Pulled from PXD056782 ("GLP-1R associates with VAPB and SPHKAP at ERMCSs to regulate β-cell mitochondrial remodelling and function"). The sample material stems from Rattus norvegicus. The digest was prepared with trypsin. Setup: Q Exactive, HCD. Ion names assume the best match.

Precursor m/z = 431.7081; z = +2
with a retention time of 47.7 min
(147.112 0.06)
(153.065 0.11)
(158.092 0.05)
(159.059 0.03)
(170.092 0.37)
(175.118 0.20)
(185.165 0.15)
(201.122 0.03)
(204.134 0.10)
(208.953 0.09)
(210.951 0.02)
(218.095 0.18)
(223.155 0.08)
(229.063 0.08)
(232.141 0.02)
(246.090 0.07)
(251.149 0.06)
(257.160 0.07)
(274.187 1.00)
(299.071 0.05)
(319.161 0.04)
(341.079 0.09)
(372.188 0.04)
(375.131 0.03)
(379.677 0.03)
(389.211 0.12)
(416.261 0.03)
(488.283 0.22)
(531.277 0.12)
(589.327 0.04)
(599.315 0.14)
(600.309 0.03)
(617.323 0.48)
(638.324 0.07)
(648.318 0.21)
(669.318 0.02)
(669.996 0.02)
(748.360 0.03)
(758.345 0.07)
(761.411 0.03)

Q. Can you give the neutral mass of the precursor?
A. Take the m/z, subtract 1.00728, multiply what remains by 2, and you get 861.402 Da.

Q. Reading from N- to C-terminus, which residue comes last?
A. That is arginine (R).

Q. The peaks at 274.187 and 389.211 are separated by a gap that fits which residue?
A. Between the peaks lies a gap of 115.024, matching aspartate (D), for which the residue mass is 115.027.

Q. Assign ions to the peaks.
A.
y1 +R: 175.118
y2 +V: 274.187
y3 +D: 389.211
y4 +V: 488.283
y5 +E: 617.323
y6 +M: 748.360
b2 +NM: 246.090
b3 +E: 375.131
y1-NH3: 158.092
y2-NH3: 257.160
y3-NH3: 372.188
y5-H2O: 599.315
b2-NH3: 229.063
a2: 218.095

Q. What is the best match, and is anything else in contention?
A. NMEVDVR
Reliability: 0.99
Other possibilities: none

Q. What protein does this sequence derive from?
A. Sphingosine-1-phosphate lyase 1 (Sgpl1, Q8CHN6), residues 264 to 270.

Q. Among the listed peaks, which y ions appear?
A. y1, y2, y3, y4, y5 and y6.

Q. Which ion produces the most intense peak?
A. Ion y2 is the peak at m/z 274.187: the last 2 residues (VR), charge 1+.